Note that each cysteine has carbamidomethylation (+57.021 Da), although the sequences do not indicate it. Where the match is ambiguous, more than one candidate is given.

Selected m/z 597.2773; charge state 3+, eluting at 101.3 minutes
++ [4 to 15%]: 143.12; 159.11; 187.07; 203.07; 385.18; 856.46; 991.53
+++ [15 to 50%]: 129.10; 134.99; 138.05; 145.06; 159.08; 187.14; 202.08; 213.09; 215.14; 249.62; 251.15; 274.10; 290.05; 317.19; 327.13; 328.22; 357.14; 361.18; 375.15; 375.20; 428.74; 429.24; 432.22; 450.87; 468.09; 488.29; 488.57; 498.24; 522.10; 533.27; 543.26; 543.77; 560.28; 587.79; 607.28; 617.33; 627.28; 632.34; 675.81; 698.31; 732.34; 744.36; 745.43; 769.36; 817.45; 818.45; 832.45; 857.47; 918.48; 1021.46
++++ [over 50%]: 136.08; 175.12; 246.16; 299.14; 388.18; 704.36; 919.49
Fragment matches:
136.08 → imm. Y
175.12 → y1
246.16 → y2
249.62 → y4++
299.14 → a2
327.13 → b2
361.18 → y3
385.18 → y7++
450.87 → y12+++
488.57 → y13+++
498.24 → y4
607.28 → y11++
627.28 → y5
675.81 → y12++
698.31 → y6
732.34 → y13++
769.36 → y7
1021.46 → b8
Matches: {"YYLHSVEEAAEHN[+0.9840]AR": 0.99}
Modifications: deamidation on N13
Explained intensity: 35%
Cleavages seen: 10 of 14
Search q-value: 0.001
Measured neutral mass: 1788.810 Da

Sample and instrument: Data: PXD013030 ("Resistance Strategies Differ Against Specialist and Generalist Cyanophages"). Enzyme used for proteolysis: trypsin. Instrument: Q Exactive, HCD.